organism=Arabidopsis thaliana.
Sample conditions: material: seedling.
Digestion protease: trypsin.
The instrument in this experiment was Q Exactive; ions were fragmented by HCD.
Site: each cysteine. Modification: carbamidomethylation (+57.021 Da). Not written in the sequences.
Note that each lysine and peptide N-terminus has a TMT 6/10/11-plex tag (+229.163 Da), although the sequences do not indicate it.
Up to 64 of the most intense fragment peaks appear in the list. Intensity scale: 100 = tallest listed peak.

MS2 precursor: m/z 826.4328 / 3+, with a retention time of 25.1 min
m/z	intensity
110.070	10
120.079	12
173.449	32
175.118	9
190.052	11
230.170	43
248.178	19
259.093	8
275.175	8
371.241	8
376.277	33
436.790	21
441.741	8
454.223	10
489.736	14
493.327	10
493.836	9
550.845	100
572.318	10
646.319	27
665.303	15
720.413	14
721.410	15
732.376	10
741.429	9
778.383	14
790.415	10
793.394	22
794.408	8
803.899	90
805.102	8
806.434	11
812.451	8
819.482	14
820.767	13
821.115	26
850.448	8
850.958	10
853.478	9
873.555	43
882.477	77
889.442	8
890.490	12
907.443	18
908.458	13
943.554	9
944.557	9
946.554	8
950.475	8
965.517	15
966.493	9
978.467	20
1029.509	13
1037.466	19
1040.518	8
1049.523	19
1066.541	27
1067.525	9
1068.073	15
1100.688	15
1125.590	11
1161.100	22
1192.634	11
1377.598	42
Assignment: KVWLDPNEGSDISMANSR (strong)
Mods: only the fixed ones | Elemental formula: C101[13C]8H175N27[15N]2O34S | Monoisotopic mass: 2476.2786 Da | Bond coverage: 7 of 17 | Source protein: Large ribosomal subunit protein eL19y (RPL19C, P49693) | Residues: 21-38 | Species: Arabidopsis thaliana | Measured neutral mass: 2476.277 Da | Stretches of unproven order: K1-W3, P6-E8, G9-D11, S13-S17
Fragment assignments:
110.070	10	?
120.079	12	?
173.449	32	?
175.118	9	y1+
190.052	11	?
230.170	43	tag ion
248.178	19	?
259.093	8	?
275.175	8	?
371.241	8	?
376.277	33	?
436.790	21	b3++
441.741	8	?
454.223	10	?
489.736	14	?
493.327	10	b4++
493.836	9	?
550.845	100	b5++
572.318	10	?
646.319	27	?
665.303	15	y6+
720.413	14	?
721.410	15	?
732.376	10	?
741.429	9	?
778.383	14	y7+
790.415	10	?
793.394	22	?
794.408	8	?
803.899	90	?
805.102	8	?
806.434	11	?
812.451	8	?
819.482	14	?
820.767	13	prec-NH3+++
821.115	26	?
850.448	8	b11++
850.958	10	?
853.478	9	?
873.555	43	?
882.477	77	?
889.442	8	?
890.490	12	?
907.443	18	?
908.458	13	?
943.554	9	?
944.557	9	?
946.554	8	?
950.475	8	?
965.517	15	?
966.493	9	?
978.467	20	?
1029.509	13	?
1037.466	19	y10+
1040.518	8	?
1049.523	19	?
1066.541	27	?
1067.525	9	?
1068.073	15	?
1100.688	15	b5+
1125.590	11	?
1161.100	22	?
1192.634	11	?
1377.598	42	y13+